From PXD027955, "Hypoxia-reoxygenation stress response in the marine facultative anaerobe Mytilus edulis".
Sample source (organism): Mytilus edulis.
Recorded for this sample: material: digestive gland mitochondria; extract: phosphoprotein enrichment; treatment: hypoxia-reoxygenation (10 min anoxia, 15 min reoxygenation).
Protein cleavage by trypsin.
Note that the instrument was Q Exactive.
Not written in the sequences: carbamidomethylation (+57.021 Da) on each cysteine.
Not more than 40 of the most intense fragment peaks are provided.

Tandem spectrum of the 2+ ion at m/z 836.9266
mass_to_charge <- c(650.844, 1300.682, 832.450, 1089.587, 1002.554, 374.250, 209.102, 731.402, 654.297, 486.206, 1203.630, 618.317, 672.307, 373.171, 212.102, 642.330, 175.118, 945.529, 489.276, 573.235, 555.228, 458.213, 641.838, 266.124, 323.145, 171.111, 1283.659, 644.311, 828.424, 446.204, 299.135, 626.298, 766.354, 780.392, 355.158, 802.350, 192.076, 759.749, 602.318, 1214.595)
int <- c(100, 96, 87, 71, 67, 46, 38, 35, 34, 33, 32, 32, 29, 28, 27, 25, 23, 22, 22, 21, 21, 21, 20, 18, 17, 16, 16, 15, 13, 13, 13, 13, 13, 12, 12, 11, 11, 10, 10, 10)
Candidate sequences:
  LGSDPNSGLTIEDAKR (0.99)
Modified residues: none
Calculated mass: 1671.8428 Da
Intensity explained: 70%
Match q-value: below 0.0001
Measured neutral mass: 1671.839 Da
Residues the ladder does not order: S3-D4, A14-K15
Annotated peaks:
650.844  y12^2
1300.682  y12
832.450  y7
1089.587  y10
1002.554  y9
374.250  y3
731.402  y6
1203.630  y11
618.317  y5
373.171  b4
212.102  internal PN
642.330  y12-17^2
175.118  y1
945.529  y8
489.276  y4
641.838  y12-18^2
171.111  b2
1283.659  y12-17
299.135  internal PNS
780.392  y15^2
355.158  b4-18
602.318  y11^2